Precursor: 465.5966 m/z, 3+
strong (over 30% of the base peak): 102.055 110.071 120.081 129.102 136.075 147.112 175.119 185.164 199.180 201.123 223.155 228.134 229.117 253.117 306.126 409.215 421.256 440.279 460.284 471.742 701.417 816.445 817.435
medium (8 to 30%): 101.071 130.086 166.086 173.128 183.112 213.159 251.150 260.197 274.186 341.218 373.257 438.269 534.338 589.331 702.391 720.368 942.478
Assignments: 175.119 y1+ +R | 274.186 y2+ +V | 373.257 y3+ +V | 460.284 y4+ +S | 251.150 b2+ +HI | 421.256 b4+ +LG | 534.338 b5+ +L | 702.391 b7-H2O+ | 409.215 b8-NH3++ | 223.155 a2+ | 102.055 imm E | 110.071 imm H
Peptide call: HILGLEGNTSVVR, almost certain
Theoretical neutral mass: 1393.7678 Da; Precursor mass error: +0.1 ppm; Cleavages seen: 7 of 12; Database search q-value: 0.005; From protein: Interleukin enhancer-binding factor 2 homolog (CG5641, Q9VG73); Measured neutral mass: 1393.768 Da; Stretches of unproven order: H1-I2, L3-G4, E6-T9

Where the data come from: Sample source (organism): Drosophila melanogaster. Protease: trypsin. How were the spectra acquired? On Q Exactive, using HCD.